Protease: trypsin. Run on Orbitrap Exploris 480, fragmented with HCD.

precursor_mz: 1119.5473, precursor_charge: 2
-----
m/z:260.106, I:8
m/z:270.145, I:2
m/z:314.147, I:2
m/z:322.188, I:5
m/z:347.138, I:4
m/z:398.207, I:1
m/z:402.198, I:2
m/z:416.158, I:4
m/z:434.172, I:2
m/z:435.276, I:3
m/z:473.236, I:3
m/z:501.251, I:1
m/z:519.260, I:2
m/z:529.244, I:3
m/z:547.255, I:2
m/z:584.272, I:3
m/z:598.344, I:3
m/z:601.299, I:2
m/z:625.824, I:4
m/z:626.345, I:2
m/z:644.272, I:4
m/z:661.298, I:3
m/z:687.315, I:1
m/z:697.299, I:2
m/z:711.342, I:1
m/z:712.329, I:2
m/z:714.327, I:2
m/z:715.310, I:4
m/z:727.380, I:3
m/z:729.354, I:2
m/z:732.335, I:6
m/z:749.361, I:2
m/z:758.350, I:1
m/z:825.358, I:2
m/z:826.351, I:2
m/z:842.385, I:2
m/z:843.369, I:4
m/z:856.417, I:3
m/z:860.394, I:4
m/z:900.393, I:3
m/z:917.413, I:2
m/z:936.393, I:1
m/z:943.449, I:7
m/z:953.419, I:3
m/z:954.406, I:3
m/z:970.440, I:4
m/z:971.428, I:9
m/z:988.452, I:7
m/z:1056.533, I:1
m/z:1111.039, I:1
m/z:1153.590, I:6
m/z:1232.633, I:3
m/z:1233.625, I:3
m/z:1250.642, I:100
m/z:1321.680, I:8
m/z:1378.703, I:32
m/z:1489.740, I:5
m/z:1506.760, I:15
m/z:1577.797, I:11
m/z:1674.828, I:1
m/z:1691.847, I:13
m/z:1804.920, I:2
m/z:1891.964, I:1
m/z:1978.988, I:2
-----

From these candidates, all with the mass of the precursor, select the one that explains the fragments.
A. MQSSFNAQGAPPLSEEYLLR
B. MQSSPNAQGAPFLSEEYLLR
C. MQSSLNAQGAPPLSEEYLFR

C, peptide MQSSLNAQGAPPLSEEYLFR. How many b and y ions does each candidate match? 6 for A, 6 for B and 26 for C.

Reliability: 99%
Interpreted peaks:
322.188: y2
435.276: y3
727.380: y5
856.417: y6
943.449: y7
1056.533: y8
1153.590: y9
1250.642: y10
625.824: y10++
1321.680: y11
1378.703: y12
1506.760: y13
1577.797: y14
1691.847: y15
1804.920: y16
1891.964: y17
1978.988: y18
260.106: b2
347.138: b3
434.172: b4
547.255: b5
661.298: b6
732.335: b7
860.394: b8
917.413: b9
988.452: b10
1232.633: y10-H2O
1233.625: y10-NH3
1489.740: y13-NH3
1674.828: y15-NH3
416.158: b4-H2O
529.244: b5-H2O
644.272: b6-NH3
714.327: b7-H2O
715.310: b7-NH3
842.385: b8-H2O
843.369: b8-NH3
900.393: b9-NH3
970.440: b10-H2O
971.428: b10-NH3
519.260: a5
1111.039: p-NH3++
314.147: internal NAQ
402.198: internal SSLN